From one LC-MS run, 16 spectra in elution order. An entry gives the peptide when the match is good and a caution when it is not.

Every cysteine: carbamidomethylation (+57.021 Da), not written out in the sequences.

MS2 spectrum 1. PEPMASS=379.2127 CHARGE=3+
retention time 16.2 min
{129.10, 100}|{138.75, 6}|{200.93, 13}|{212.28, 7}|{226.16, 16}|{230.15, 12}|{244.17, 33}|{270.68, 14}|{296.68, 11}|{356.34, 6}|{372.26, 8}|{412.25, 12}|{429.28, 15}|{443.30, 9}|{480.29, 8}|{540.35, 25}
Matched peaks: y1-H2O = 129.10, y2-H2O = 226.16, y2 = 244.17, y5^2 = 270.68, y3 = 372.26, b4-NH3 = 412.25, b4 = 429.28, y4 = 443.30, y5 = 540.35
Interpretation: KATKS[+79.9663]PAKPK [high]; or KAT[+79.9663]KSPAKPK [very low]
Elemental formula: C47H87N14O16P
Explained intensity: 78%
From protein: Histone H1.5 (H1-5, P16401)

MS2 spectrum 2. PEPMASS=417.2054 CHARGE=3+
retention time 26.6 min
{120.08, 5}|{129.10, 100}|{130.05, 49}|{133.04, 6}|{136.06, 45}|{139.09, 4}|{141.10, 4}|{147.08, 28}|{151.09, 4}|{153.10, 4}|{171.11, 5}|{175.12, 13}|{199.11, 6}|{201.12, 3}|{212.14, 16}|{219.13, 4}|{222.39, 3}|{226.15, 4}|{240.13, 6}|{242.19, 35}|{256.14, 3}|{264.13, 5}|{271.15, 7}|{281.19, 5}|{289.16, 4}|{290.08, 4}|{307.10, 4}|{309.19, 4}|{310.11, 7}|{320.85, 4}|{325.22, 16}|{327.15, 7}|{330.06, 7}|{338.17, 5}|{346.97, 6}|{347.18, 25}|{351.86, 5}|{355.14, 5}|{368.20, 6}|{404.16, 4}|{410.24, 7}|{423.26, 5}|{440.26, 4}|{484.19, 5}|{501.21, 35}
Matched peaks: y1-NH3 = 130.05, imm. C(cam) = 133.04, y1 = 147.08, b2 = 242.19, y2-NH3 = 290.08, y2 = 307.10, b3-H3PO4 = 325.22, internal PPC = 355.14, y3 = 404.16, b8-H3PO4^2 = 423.26, y4-NH3 = 484.19, y4 = 501.21
Interpretation: LKT[+79.9663]PTKPPCQ [high]; or LKTPT[+79.9663]KPPCQ [very low]
Elemental formula: C51H89N14O18PS
Explained intensity: 37%
From protein: E1A-binding protein p400 (EP400, Q96L91)

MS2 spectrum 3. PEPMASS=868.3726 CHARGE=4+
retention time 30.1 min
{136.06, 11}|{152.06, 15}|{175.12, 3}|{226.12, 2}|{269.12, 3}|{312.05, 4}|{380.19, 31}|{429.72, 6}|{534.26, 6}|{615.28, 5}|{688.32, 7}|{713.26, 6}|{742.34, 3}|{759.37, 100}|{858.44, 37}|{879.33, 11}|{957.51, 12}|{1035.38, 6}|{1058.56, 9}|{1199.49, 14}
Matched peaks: y1 = 175.12, internal PQ = 226.12, internal GPN = 269.12, y7^2 = 380.19, y8^2 = 429.72, y5 = 534.26, b6-H3PO4 = 615.28, b6 = 713.26, y7 = 759.37, y8 = 858.44, b8-H3PO4 = 879.33, y9 = 957.51, b19^2 = 1035.38, y10 = 1058.56
Interpretation: SSSQRS[+79.9663]PS[+79.9663]PGPNHTSNSSNASNATVVPQNSSAR [very low]; or S[+79.9663]SSQRSPS[+79.9663]PGPNHTSNSSNASNATVVPQNSSAR [very low]; or SS[+79.9663]SQRSPS[+79.9663]PGPNHTSNSSNASNATVVPQNSSAR [very low]; or SSS[+79.9663]QRSPS[+79.9663]PGPNHTSNSSNASNATVVPQNSSAR [very low]

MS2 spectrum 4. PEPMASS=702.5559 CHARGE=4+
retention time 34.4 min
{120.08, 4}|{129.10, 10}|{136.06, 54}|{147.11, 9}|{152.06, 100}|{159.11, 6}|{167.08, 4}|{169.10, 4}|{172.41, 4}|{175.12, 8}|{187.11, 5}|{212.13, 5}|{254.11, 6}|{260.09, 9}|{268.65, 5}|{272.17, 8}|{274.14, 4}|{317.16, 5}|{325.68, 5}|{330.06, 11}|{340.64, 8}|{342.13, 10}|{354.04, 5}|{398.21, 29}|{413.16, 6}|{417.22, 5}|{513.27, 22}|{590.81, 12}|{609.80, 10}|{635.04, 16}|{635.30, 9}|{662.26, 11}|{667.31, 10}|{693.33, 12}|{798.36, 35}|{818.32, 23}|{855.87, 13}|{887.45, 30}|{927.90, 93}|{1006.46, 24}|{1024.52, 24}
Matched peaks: imm. F = 120.08, internal SV-CO = 159.11, internal SV-H2O = 169.10, y1 = 175.12, internal SV = 187.11, internal SGD = 260.09, internal SSV = 274.14, b6^2 = 340.64, b4-H3PO4 = 398.21, y5 = 513.27, y12^2 = 609.80, b6-H2O = 662.26, y13^2 = 667.31, y15^2 = 798.36, y16^2 = 855.87, y9 = 887.45, y18^2 = 927.90, y10 = 1024.52
Interpretation: RATS[+79.9663]PSSSVSGDFDDGHHSVSTPGPSR [moderate]; or RAT[+79.9663]SPSSSVSGDFDDGHHSVSTPGPSR [very low]
From protein: Protein polybromo-1 (PBRM1, Q86U86)

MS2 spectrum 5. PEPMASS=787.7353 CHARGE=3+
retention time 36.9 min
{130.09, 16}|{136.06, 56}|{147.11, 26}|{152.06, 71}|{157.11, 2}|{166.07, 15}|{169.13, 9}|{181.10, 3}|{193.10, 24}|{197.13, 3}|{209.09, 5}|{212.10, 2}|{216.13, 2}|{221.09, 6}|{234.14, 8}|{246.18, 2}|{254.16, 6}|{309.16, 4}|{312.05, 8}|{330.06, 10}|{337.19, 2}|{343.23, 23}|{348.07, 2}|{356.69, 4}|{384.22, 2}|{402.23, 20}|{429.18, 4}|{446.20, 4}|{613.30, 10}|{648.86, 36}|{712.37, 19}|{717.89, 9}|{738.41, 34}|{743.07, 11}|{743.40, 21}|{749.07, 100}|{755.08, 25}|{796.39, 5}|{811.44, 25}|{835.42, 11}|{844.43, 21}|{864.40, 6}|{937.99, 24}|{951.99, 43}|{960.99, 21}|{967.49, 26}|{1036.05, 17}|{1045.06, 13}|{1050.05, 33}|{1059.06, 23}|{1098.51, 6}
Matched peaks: y1-NH3 = 130.09, y1 = 147.11, y2 = 246.18, b2 = 254.16, y3 = 343.23, b7^2 = 356.69, b6 = 613.30, y12^2 = 648.86, b7 = 712.37, p-H3PO4^3 = 755.08, b8 = 811.44, b19-H3PO4^2 = 960.99, b10-H3PO4 = 967.49, b21-H3PO4^2 = 1059.06
Interpretation: RPTSNGVVSS[+79.9663]PNSTSRPTLPVK [moderate]; or RPTSNGVVS[+79.9663]SPNSTSRPTLPVK [very low]
From protein: SUZ RNA-binding domain-containing (SZRD1, Q7Z422)

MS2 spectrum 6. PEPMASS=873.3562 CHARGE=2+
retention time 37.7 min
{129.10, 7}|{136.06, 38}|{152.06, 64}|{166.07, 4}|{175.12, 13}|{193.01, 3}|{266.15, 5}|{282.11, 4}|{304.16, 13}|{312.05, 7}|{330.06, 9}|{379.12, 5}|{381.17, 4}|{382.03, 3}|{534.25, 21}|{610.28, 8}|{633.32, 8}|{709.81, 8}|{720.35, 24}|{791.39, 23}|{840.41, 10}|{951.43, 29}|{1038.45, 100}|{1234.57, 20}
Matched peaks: y1 = 175.12, y2 = 304.16, y4 = 534.25, b7-H3PO4 = 610.28, y5 = 633.32, y13-H3PO4^2 = 709.81, y6 = 720.35, y7 = 791.39, y9 = 1038.45, y11 = 1234.57
Interpretation: AGTDS[+79.9663]PVSCASVTEER [very high]
Elemental formula: C65H109N20O32PS
Explained intensity: 56%
From protein: Cell division cycle-associated protein 2 (CDCA2, Q69YH5)

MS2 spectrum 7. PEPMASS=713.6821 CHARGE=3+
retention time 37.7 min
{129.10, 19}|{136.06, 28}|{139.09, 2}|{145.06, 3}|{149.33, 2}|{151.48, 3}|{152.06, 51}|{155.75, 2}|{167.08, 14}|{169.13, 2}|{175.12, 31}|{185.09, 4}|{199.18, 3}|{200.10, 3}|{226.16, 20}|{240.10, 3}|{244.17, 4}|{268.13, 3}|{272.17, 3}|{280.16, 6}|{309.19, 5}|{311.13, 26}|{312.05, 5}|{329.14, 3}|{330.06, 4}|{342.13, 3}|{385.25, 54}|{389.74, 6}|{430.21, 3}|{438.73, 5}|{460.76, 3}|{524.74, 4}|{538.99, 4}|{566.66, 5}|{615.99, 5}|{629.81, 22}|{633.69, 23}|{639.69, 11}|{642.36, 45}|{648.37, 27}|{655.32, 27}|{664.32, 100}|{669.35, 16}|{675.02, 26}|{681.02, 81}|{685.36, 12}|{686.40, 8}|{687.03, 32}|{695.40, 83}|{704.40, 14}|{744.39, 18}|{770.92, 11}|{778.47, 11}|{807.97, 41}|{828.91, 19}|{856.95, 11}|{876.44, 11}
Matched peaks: b2 = 145.06, y1 = 175.12, b4-H3PO4 = 329.14, y3 = 385.25, y7-H3PO4^2 = 389.74, y7-NH3^2 = 430.21, y7^2 = 438.73, p-H3PO4^3 = 681.02, y13-H3PO4^2 = 695.40, y13^2 = 744.39, y7-H3PO4 = 778.47, y15-H3PO4^2 = 807.97, b16-H3PO4^2 = 828.91, y7 = 876.44
Interpretation: SGTT[+79.9663]PKPVINSTPGRT[+79.9663]PLR [moderate]; or S[+79.9663]GTTPKPVINSTPGRT[+79.9663]PLR [very low]; or SGT[+79.9663]TPKPVINSTPGRT[+79.9663]PLR [very low]
From protein: Cell division cycle 5-like protein (CDC5L, Q99459)

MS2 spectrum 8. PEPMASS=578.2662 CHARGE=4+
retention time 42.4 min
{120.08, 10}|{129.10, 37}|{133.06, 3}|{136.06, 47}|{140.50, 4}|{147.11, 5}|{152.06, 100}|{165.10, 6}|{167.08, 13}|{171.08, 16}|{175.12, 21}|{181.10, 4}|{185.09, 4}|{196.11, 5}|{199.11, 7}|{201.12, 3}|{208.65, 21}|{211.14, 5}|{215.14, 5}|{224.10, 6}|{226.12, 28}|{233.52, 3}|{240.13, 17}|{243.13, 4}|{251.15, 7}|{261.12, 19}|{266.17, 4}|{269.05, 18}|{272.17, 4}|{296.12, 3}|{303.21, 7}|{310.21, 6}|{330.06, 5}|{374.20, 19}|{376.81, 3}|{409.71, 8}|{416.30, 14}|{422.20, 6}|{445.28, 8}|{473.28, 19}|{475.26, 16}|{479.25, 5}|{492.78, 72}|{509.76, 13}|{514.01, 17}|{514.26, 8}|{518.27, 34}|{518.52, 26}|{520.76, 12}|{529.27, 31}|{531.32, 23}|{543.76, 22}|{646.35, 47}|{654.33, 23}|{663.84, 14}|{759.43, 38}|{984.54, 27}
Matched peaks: b2-H3PO4 = 171.08, y1 = 175.12, y3^2 = 208.65, y4^2 = 266.17, b2 = 269.05, y2 = 303.21, y3 = 416.30, y8^2 = 492.78, y4 = 531.32, y5 = 646.35, y6 = 759.43, y8 = 984.54
Interpretation: TS[+79.9663]PLKDNPS[+79.9663]PEPQLDDIKR [moderate]; or T[+79.9663]SPLKDNPS[+79.9663]PEPQLDDIKR [very low]
From protein: ELL-associated factor 1 (EAF1, Q96JC9)

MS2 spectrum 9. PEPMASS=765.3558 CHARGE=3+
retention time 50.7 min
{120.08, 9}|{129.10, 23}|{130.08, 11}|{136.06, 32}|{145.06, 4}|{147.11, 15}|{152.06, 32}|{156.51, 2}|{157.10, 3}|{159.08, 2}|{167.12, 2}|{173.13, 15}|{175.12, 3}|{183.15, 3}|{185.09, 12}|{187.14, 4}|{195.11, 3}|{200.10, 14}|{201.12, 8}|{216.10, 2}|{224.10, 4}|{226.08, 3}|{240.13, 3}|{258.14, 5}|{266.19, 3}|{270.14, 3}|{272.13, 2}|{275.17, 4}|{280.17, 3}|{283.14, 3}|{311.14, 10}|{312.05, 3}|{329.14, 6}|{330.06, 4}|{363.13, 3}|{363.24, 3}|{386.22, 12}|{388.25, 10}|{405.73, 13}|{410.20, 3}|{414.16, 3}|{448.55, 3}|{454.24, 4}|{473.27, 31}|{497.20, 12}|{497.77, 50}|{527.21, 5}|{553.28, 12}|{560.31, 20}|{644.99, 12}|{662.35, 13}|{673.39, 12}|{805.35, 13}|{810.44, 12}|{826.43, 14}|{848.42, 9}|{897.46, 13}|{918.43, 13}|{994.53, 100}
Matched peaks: y1-H2O = 129.10, y1-NH3 = 130.08, b2 = 145.06, y1 = 147.11, internal PS-CO = 157.10, internal LS-CO = 173.13, internal PS = 185.09, internal LS = 201.12, internal SGA = 216.10, y2-NH3 = 258.14, y2 = 275.17, b4-H3PO4 = 329.14, y3 = 388.25, y7^2 = 405.73, y9^2 = 497.77, y10-H2O^2 = 553.28, y5 = 560.31, y12^2 = 662.35, y6 = 673.39, y7 = 810.44, y16^2 = 826.43, y9 = 994.53
Interpretation: SGT[+79.9663]TSESGALSLEPSHIGDLQK [low]; or SGTT[+79.9663]SESGALSLEPSHIGDLQK [very low]; or SGTTS[+79.9663]ESGALSLEPSHIGDLQK [very low]; or S[+79.9663]GTTSESGALSLEPSHIGDLQK [very low]
From protein: FMR1-interacting protein NUFIP2 (NUFIP2, Q7Z417)

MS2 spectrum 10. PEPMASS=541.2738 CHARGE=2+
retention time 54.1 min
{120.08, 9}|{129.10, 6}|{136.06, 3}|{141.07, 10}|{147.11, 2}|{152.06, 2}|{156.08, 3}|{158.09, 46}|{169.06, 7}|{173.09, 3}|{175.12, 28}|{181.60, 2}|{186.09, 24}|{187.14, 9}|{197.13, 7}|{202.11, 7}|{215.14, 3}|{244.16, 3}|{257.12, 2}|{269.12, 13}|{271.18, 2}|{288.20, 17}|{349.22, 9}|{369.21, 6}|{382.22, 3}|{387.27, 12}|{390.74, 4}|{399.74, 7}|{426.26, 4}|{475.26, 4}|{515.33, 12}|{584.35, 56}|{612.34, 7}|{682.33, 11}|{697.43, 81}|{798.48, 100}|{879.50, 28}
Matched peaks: a2 = 158.09, b2-NH3 = 169.06, internal AT = 173.09, y1 = 175.12, b2 = 186.09, internal TL-CO = 187.14, internal TL-H2O = 197.13, internal TL = 215.14, b3-H2O = 269.12, y2-NH3 = 271.18, y2 = 288.20, y6-H3PO4^2 = 349.22, y3 = 387.27, y7-H3PO4^2 = 399.74, y4 = 515.33, y5-H3PO4 = 584.35, y5 = 682.33, y6-H3PO4 = 697.43, y7-H3PO4 = 798.48
Interpretation: NATLS[+79.9663]QVLR [very high]
Elemental formula: C42H77N14O17P
Explained intensity: 81%
From protein: Protein FAM114A2 (FAM114A2, Q9NRY5)

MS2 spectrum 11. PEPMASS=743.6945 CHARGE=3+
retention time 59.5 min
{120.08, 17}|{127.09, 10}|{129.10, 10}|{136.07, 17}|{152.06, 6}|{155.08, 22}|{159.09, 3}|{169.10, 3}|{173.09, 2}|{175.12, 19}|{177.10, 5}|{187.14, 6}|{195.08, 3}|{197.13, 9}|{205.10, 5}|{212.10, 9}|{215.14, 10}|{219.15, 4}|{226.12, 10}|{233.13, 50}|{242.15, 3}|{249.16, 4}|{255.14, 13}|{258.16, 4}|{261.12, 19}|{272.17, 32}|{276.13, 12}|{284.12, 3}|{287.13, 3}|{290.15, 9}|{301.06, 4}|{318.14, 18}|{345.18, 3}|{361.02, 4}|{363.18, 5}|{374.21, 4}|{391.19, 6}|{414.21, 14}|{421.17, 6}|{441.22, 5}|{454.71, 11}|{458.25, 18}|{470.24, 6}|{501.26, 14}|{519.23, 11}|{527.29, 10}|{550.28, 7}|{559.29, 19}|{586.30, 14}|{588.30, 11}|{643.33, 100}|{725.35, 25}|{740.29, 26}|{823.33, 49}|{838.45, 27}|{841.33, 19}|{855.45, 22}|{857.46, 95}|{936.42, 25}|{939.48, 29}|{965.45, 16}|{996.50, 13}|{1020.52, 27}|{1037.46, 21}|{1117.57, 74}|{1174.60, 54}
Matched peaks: internal GP-CO = 127.09, internal GP = 155.08, imm. W = 159.09, y1 = 175.12, internal TI-CO = 187.14, internal TI-H2O = 197.13, internal TI = 215.14, internal PY-CO = 233.13, y2-NH3 = 255.14, b2 = 258.16, internal PY = 261.12, y2 = 272.17, internal TGQ = 287.13, internal GPY = 318.14, internal PYL = 374.21, b4-H3PO4 = 414.21, b7^2 = 421.17, y3-NH3 = 441.22, y3 = 458.25, b9-H2O^2 = 519.23, b5-H3PO4 = 527.29, y9-H2O^2 = 550.28, y9^2 = 559.29, y4 = 586.30, y5 = 643.33, b6 = 740.29, b7-H2O = 823.33, b7 = 841.33, y7 = 857.46, b8-H2O = 936.42, y8 = 1020.52, b9-H2O = 1037.46, y9 = 1117.57, y10 = 1174.60
Interpretation: RTSS[+79.9663]LDTITGPYLTGQWPR [moderate]; or RTS[+79.9663]SLDTITGPYLTGQWPR [very low]
From protein: Glucocorticoid-induced transcript 1 protein (GLCCI1, Q86VQ1)

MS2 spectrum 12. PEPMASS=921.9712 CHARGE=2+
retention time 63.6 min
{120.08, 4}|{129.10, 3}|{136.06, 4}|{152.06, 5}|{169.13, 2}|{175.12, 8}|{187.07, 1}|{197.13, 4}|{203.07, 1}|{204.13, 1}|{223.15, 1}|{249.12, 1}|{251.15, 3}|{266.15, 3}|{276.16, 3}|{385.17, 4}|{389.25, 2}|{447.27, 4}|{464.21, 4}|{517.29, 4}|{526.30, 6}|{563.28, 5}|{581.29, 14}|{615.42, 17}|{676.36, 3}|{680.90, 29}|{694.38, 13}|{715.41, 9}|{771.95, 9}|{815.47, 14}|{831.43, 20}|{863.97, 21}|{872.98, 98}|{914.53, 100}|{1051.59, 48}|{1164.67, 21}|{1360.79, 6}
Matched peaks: internal PV-CO = 169.13, y1 = 175.12, internal PV = 197.13, b2 = 203.07, internal LH-CO = 223.15, internal LH = 251.15, y2 = 276.16, b4-H3PO4 = 385.17, y3 = 389.25, internal PVLH = 447.27, y9-H2O^2 = 517.29, y9^2 = 526.30, b6-H3PO4 = 581.29, y5 = 615.42, y12^2 = 680.90, b7-H3PO4 = 694.38, y13-H3PO4^2 = 715.41, y14-H3PO4^2 = 771.95, y15-H3PO4^2 = 815.47, b8-H3PO4 = 831.43, p-H3PO4^2 = 872.98, y8 = 914.53, y9 = 1051.59, y10 = 1164.67, y12 = 1360.79
Interpretation: DSLS[+79.9663]PVLHPSDLILTR [very high]
Elemental formula: C78H132N21O28P
Explained intensity: 89%
From protein: GPN-loop GTPase 1 (GPN1, Q9HCN4)

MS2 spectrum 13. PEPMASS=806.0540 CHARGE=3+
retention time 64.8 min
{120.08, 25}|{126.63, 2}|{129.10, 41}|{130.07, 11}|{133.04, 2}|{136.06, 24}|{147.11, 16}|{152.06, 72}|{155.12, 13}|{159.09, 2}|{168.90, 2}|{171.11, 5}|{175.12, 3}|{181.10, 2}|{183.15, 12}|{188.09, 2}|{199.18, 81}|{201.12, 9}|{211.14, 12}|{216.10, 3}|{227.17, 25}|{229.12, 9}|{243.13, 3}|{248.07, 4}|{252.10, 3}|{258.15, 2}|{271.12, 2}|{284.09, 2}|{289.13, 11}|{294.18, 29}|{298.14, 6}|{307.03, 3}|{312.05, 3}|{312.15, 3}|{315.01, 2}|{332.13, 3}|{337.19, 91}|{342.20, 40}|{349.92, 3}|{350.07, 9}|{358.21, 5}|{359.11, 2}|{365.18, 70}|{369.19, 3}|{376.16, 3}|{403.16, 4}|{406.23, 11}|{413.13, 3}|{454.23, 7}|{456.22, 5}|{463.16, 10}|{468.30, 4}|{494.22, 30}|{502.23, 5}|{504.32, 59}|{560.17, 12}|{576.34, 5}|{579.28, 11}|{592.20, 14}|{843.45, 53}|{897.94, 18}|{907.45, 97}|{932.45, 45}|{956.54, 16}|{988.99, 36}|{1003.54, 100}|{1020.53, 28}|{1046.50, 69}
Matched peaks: imm. F = 120.08, y1-H2O = 129.10, imm. C(cam) = 133.04, y1 = 147.11, imm. W = 159.09, internal PL-CO = 183.15, a2 = 199.18, internal LD-CO = 201.12, internal PL = 211.14, b2 = 227.17, internal LD = 229.12, internal SC = 248.07, internal CK = 289.13, y2 = 294.18, b3 = 342.20, internal PLF = 358.21, internal SCK = 376.16, y4 = 504.32, y15^2 = 897.94, y16-H3PO4^2 = 932.45, y17-H3PO4^2 = 988.99, y9 = 1003.54, y18-H3PO4^2 = 1046.50
Interpretation: LLDLS[+79.9663]WTESCKPTATEPLFK [moderate]; or LLDLSWTES[+79.9663]CKPTATEPLFK [very low]
From protein: Protein mono-ADP-ribosyltransferase PARP4 (PARP4, Q9UKK3)

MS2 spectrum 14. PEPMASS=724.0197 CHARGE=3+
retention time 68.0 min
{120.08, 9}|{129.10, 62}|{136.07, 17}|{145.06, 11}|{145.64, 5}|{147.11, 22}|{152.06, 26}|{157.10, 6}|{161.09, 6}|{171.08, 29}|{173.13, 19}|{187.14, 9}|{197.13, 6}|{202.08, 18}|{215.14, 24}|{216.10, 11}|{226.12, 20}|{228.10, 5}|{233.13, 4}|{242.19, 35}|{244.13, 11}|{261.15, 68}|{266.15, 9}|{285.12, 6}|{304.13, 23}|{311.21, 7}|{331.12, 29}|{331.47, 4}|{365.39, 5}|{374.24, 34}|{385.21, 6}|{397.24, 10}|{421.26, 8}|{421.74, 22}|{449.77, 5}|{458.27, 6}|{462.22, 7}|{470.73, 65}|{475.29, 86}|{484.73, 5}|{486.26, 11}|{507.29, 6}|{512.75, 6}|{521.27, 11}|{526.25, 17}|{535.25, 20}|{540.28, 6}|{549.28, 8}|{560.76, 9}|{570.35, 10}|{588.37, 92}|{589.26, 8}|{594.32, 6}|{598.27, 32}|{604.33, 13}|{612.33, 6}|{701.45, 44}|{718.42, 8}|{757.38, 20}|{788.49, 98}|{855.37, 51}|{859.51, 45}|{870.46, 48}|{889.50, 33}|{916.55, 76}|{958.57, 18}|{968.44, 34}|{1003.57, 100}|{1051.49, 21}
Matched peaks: imm. F = 120.08, y1-H2O = 129.10, internal SG = 145.06, y1 = 147.11, internal LT-CO = 187.14, internal LT-H2O = 197.13, internal LT = 215.14, internal SGA = 216.10, b2 = 242.19, y2-NH3 = 244.13, y2 = 261.15, b3-H3PO4 = 311.21, y3 = 374.24, y8-H2O^2 = 421.26, y9-H2O^2 = 449.77, b4-H3PO4 = 458.27, y4 = 475.29, b8-H3PO4^2 = 484.73, b9-H3PO4^2 = 535.25, y5-H2O = 570.35, y5 = 588.37, y6 = 701.45, y14^2 = 757.38, y7 = 788.49, b7-H3PO4 = 855.37, y8 = 859.51, y9 = 916.55, b8-H3PO4 = 968.44, y10 = 1003.57
Interpretation: KLS[+79.9663]FTES[+79.9663]LTSGASLLTLNK [low]; or KLS[+79.9663]FT[+79.9663]ESLTSGASLLTLNK [very low]; or KLSFT[+79.9663]ES[+79.9663]LTSGASLLTLNK [very low]
From protein: Nuclear factor NF-kappa-B p105 subunit (NFKB1, P19838)

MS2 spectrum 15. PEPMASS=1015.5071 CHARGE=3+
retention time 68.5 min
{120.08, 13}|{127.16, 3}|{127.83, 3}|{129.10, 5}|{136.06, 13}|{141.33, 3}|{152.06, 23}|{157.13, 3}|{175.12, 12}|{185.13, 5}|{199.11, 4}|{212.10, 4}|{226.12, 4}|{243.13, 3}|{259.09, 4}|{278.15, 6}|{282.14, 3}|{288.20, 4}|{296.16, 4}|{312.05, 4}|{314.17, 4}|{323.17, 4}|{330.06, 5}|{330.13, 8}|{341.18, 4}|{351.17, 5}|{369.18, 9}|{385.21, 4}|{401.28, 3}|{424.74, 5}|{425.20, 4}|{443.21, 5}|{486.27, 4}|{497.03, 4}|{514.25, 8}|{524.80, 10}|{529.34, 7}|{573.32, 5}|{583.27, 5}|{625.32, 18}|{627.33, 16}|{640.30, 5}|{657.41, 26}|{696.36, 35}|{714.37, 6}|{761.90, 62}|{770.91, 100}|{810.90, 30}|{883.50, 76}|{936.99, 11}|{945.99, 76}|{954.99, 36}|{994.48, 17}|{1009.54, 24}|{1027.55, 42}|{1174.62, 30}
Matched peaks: imm. F = 120.08, a2 = 157.13, y1 = 175.12, b2 = 185.13, internal PT = 199.11, internal LE = 243.13, internal EE = 259.09, internal PPS = 282.14, y2 = 288.20, b3-H2O = 296.16, b3 = 314.17, internal EEA = 330.13, internal PPSS = 369.18, y8-NH3^2 = 385.21, y3 = 401.28, b4-H2O = 425.20, b4 = 443.21, b5 = 514.25, y5 = 529.34, b6 = 627.33, y7 = 657.41, b7-H2O = 696.36, b7 = 714.37, y16-H2O^2 = 761.90, y16^2 = 770.91, y9 = 883.50, y20-H2O^2 = 945.99, y20^2 = 954.99, y11-H2O = 1009.54, y11 = 1027.55, y12 = 1174.62
Interpretation: ALEEALSIQT[+79.9663]PPSSPPTAFGSPEGAGALLR [moderate]; or ALEEALSIQTPPSS[+79.9663]PPTAFGSPEGAGALLR [very low]; or ALEEALSIQTPPSSPPT[+79.9663]AFGSPEGAGALLR [very low]; or ALEEALS[+79.9663]IQTPPSSPPTAFGSPEGAGALLR [very low]
From protein: TNFAIP3-interacting protein 1 (TNIP1, Q15025)

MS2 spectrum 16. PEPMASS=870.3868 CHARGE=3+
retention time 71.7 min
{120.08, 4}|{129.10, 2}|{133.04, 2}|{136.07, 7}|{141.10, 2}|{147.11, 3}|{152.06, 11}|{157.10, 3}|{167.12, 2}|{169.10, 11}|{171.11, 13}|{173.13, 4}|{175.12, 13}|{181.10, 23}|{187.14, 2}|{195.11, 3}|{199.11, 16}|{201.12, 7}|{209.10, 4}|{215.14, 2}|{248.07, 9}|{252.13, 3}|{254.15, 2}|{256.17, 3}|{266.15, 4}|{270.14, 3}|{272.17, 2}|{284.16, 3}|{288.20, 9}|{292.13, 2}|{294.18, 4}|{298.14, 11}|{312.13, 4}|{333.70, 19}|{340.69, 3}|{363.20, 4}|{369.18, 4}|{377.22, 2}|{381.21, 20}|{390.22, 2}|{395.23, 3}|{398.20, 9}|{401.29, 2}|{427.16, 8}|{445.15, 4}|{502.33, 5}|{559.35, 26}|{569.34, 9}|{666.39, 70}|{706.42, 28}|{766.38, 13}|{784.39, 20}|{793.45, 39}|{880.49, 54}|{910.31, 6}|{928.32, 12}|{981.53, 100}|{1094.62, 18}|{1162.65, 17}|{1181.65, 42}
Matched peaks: imm. F = 120.08, imm. C(cam) = 133.04, internal PT-CO = 171.11, internal LS-CO = 173.13, y1 = 175.12, internal PT-H2O = 181.10, internal TL-CO = 187.14, internal PT = 199.11, internal LS = 201.12, internal TL = 215.14, b2 = 248.07, y2 = 288.20, internal SFG = 292.13, y3 = 401.29, b4-H2O = 445.15, y4 = 502.33, y5 = 559.35, y6 = 706.42, y7 = 793.45, y8 = 880.49, y9 = 981.53, y10 = 1094.62, y11 = 1181.65
Interpretation: SCSQNDS[+79.9663]EEPTLSLTSSFGTILR [low]; or SCS[+79.9663]QNDSEEPTLSLTSSFGTILR [low]; or SCSQNDSEEPT[+79.9663]LSLTSSFGTILR [very low]
From protein: Breast cancer type 2 susceptibility protein (BRCA2, P51587)

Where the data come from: The biological source of the sample is Homo sapiens. The sample: material: cancer cell line. Digestion enzyme: trypsin. Acquired on Q Exactive Plus.